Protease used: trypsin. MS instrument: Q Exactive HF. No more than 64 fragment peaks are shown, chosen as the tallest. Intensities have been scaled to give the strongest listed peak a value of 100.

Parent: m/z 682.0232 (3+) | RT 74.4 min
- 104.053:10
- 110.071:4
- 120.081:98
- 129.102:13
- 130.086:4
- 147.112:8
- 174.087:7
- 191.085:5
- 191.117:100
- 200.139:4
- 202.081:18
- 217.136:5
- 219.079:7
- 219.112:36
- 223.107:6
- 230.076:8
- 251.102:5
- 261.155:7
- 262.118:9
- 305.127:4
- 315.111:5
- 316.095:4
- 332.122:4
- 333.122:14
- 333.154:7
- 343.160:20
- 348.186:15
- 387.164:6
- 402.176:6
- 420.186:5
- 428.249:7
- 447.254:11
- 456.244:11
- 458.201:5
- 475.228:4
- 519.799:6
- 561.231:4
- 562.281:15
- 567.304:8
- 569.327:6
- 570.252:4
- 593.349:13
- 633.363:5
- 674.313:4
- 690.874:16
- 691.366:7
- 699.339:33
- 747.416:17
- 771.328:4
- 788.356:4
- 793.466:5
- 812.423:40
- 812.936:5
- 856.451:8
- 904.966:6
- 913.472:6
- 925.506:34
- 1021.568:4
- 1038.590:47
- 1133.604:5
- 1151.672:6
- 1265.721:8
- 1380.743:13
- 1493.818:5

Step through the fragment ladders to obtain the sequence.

The precursor sits at m/z 682.0232 with charge 3+, so the neutral mass is 2043.048 Da.

y series | from C-terminus | start H2O + H+ (19.018):
y1 147.112: +128.094 = K
y2 261.155: +114.043 = N
y3 348.186: +87.031 = S
y4 447.254: +99.068 = V
y5 562.281: +115.027 = D
y6 699.339: +137.058 = H
y7 812.423: +113.084 = L/I
y8 925.506: +113.083 = L/I
y9 1038.590: +113.084 = L/I
y10 1151.672: +113.082 = L/I
y11 1265.721: +114.049 = N
y12 1380.743: +115.022 = D
y13 1493.818: +113.075 = L/I
Step from the final y ion to the whole peptide (MH+): 550.24 = an unassigned stretch

b ladder as read from the N-terminus, with a proton (1.007) as the base:
b2 219.112: +218.105 = a gap, perhaps A + F
b3 333.154: +114.042 = N
b4 420.186: +87.032 = S

From b 420.186, y 1493.818 and the neutral mass: 131.06 = M

Partial sequence: <gap 218.105>NSMLDNLLLLHDVSNK. I and L are not distinguished.

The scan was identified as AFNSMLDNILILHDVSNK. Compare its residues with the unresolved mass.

Gap 218.105 -> AF (218.106)
The peptide's calculated mass is 2043.046 Da.

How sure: 0.99
Ions assigned:
y1 147.112
y2 261.155
y3 348.186
y4 447.254
y5 562.281
y6 699.339
y7 812.423
y8 925.506
y9 1038.590
y9^2 519.799
y10 1151.672
y11 1265.721
y11^2 633.363
y12 1380.743
y12^2 690.874
y13 1493.818
y13^2 747.416
y14^2 812.936
y15^2 856.451
y16^2 913.472
b2 219.112
b3 333.154
b4 420.186
y1-18 129.102
y1-17 130.086
y9-17 1021.568
y16-17^2 904.966
b4-18 402.176
a2 191.117
internal NS-28 174.087
internal SM-28 191.085
internal NS 202.081
internal SM 219.079
internal DN 230.076
internal FN 262.118
internal NSM-18 315.111
internal NSM 333.122
internal LDN 343.160
internal LDNI 456.244
imm(M) 104.053
imm(H) 110.071
imm(F) 120.081